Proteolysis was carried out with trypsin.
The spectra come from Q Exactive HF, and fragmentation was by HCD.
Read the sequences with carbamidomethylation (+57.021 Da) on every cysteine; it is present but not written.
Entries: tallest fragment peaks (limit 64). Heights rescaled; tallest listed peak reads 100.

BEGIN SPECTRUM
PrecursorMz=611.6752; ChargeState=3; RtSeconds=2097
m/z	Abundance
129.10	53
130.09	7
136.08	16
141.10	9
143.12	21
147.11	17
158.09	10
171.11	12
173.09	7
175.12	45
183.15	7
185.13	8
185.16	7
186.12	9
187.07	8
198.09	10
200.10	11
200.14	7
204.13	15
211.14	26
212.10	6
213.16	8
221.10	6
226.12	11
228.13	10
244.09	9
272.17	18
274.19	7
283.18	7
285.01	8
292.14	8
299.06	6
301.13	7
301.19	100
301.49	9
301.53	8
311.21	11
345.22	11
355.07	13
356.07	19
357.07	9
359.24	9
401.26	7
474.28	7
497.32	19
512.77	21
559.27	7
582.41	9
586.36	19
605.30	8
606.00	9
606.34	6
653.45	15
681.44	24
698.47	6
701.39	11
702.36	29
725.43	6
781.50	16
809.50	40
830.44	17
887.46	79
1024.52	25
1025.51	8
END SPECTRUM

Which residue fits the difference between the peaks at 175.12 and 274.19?
Gap 99.07: valine (V), residue mass 99.07.

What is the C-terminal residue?
Arginine (R).

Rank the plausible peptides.
1. RLAGVLAQHGEDQLAVR: 99%

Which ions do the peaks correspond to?
158.09 is y1-NH3, 175.12 is y1, 228.13 is AGV internal, 274.19 is y2, 345.22 is y3, 497.32 is b5, 512.77 is y9^2, 586.36 is y5, 606.00 is parent-NH3^3, 653.45 is a7, 681.44 is b7, 701.39 is y6, 809.50 is b8, 830.44 is y7, 887.46 is y8, 1024.52 is y9

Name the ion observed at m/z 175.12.
Peak m/z 175.12 -> y1: the last residue (R), charge 1+.